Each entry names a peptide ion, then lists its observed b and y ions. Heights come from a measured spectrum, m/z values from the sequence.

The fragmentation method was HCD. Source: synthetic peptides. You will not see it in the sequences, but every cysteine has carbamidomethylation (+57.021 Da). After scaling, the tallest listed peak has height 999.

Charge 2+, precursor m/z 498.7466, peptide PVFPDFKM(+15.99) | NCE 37
1. 166.053 / 260 <y1>
2. 197.128 / 999 <b2>
3. 294.148 / 310 <y2>
4. 327.152 / 160 <y5++>
5. 344.197 / 100 <b3>
6. 441.217 / 290 <y3>
7. 556.244 / 90 <y4>
8. 653.296 / 470 <y5>
9. 800.365 / 210 <y6>
10. 899.433 / 40 <y7>

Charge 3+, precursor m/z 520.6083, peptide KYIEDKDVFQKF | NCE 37
1. 166.086 / 583 <y1>
2. 292.166 / 167 <b2>
3. 294.181 / 999 <y2>
4. 405.250 / 125 <b3>
5. 422.240 / 167 <y3>
6. 446.724 / 167 <b7++>
7. 496.258 / 83 <b8++>
8. 534.292 / 167 <b4>
9. 569.308 / 291 <y4>
10. 569.793 / 42 <b9++>
11. 634.830 / 83 <y10++>
12. 649.319 / 291 <b5>
13. 668.377 / 125 <y5>
14. 777.414 / 83 <b6>
15. 783.404 / 167 <y6>
16. 892.441 / 125 <b7>
17. 991.509 / 125 <b8>
18. 1026.526 / 83 <y8>
19. 1155.568 / 83 <y9>

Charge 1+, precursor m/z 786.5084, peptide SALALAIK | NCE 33
1. 147.113 / 210 <y1>
2. 159.076 / 70 <b2>
3. 260.197 / 170 <y2>
4. 272.160 / 609 <b3>
5. 331.234 / 440 <y3>
6. 343.198 / 999 <b4>
7. 444.318 / 340 <y4>
8. 456.282 / 500 <b5>
9. 515.355 / 180 <y5>
10. 527.319 / 749 <b6>
11. 628.439 / 100 <y6>
12. 640.403 / 70 <b7>